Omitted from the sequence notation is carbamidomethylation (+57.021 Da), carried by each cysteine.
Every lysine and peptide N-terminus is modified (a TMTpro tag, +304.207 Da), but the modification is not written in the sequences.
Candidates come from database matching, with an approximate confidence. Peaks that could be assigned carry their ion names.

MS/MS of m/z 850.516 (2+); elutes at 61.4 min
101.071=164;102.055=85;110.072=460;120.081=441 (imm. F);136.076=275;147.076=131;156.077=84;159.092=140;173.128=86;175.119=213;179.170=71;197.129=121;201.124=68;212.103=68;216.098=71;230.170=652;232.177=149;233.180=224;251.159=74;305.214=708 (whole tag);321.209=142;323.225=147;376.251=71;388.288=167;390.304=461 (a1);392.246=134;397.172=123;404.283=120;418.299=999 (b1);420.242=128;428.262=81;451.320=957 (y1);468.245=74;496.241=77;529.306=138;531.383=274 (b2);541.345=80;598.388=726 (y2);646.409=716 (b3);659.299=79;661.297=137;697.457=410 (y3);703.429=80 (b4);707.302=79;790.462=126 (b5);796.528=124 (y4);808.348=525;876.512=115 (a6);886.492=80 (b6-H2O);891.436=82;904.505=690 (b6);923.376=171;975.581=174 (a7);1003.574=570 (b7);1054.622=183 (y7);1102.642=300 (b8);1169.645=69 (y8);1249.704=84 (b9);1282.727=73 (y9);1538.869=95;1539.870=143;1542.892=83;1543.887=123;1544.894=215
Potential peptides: {"LLDGSNVVFK": "99%"}
Formula: C66[13C]14H132N14[15N]4O21; Share of listed intensity explained: 57%; Bonds covered: 9 of 9; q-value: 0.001; Protein: Prefoldin subunit 6 (PFDN6, O15212); Protein's organism: Homo sapiens; Neutral mass: 1699.017 Da; Residues the ladder does not order: none

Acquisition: The sample comes from Homo sapiens. The sample: strain: PC3; fraction: 17. Protease for the digest: trypsin. How were the spectra acquired? On Q Exactive, using HCD.